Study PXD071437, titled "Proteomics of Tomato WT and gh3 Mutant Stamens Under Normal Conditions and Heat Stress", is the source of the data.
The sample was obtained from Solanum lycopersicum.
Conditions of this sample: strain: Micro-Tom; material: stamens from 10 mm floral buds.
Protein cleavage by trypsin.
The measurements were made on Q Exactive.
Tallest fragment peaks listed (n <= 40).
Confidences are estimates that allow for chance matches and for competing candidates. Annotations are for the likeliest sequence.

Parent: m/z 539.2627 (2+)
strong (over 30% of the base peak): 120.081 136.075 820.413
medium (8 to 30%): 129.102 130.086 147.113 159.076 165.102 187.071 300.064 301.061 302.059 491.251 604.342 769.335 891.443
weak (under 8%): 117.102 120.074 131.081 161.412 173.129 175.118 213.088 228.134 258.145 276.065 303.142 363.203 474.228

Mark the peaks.
y(1) 175.118
y(3) 363.203
y(4) 491.251
y(5) 604.342
y(7) 820.413
y(8) 891.443
b(2) 187.071
y(4)-17 474.228
a(2) 159.076

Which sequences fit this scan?
* DAASELQTSR (almost certain, 99%)

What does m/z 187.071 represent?
That peak, m/z 187.071, is b(2): the first 2 residues (DA), charge 1+.